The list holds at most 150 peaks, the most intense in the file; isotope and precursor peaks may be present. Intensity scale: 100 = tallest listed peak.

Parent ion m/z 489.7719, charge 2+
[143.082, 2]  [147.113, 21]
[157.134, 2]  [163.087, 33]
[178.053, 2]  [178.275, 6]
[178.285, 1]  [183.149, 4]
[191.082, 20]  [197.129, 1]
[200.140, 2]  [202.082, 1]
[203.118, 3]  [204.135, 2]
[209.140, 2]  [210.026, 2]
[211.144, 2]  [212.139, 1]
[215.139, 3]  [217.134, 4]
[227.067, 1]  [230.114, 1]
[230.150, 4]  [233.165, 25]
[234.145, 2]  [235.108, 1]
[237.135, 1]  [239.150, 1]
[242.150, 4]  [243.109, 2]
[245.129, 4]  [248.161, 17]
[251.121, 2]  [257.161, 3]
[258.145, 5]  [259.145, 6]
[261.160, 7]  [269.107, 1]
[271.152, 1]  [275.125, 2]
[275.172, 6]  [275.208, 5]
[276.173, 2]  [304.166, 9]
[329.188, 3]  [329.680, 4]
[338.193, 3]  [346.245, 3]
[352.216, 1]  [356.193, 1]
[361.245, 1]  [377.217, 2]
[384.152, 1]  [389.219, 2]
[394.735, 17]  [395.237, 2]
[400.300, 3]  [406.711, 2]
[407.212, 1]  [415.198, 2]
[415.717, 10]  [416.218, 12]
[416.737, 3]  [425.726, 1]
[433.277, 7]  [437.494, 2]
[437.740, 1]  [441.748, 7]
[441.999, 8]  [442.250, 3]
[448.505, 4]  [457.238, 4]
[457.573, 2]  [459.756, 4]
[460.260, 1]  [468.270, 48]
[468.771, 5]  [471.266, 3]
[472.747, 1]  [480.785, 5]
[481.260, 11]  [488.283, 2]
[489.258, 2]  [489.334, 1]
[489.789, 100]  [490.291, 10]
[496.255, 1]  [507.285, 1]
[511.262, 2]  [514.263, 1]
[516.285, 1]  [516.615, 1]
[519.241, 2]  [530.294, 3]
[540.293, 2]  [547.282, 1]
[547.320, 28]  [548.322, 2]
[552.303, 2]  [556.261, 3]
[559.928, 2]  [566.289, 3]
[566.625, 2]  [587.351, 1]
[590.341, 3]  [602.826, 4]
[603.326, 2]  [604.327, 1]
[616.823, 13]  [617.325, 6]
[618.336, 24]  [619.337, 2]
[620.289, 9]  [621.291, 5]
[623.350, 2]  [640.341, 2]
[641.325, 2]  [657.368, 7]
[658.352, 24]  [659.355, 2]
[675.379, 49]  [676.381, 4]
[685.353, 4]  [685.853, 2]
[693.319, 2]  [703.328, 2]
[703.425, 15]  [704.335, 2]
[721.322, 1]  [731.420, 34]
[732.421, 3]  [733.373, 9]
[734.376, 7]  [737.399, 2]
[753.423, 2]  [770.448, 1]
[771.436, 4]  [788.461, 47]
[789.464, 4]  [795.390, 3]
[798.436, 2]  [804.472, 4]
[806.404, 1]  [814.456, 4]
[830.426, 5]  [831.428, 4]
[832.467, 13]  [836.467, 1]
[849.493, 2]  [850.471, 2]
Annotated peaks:
147.113  y1
163.087  a1
191.082  b1
200.140  int. AK
202.082  int. NS
242.150  int. LQ
243.109  int. QN
275.208  y2
304.166  b2
329.188  y6-H2O^2
329.680  y6-NH3^2
338.193  y6^2
346.245  y3
356.193  int. LQN
394.735  y7^2
395.237  y7^2 13C
415.198  b3-NH3
433.277  y4
481.260  prec-NH3^2
530.294  y5-NH3
547.320  y5
548.322  y5 13C
657.368  y6-H2O
658.352  y6-NH3
659.355  y6-NH3 13C
675.379  y6
676.381  y6 13C
704.335  b6
770.448  y7-H2O
771.436  y7-NH3
788.461  y7
789.464  y7 13C
Match: (carb)-FLQNSAKK
P(correct): 0.85
Close rivals: none
Cleavages seen: 7 of 7 | Precursor neutral mass: 977.529 Da

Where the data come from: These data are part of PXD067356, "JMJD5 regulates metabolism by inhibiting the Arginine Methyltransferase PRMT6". The study's record names Homo sapiens and Mus musculus. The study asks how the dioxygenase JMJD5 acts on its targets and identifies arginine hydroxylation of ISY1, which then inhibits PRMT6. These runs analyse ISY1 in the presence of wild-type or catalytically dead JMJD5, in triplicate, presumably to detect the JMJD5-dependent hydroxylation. Recorded for this sample: genotype: JMJD5 wild type. Peptides were generated by digestion with trypsin. The fragmentation method was HCD, and the measurements were made on Orbitrap Fusion Lumos.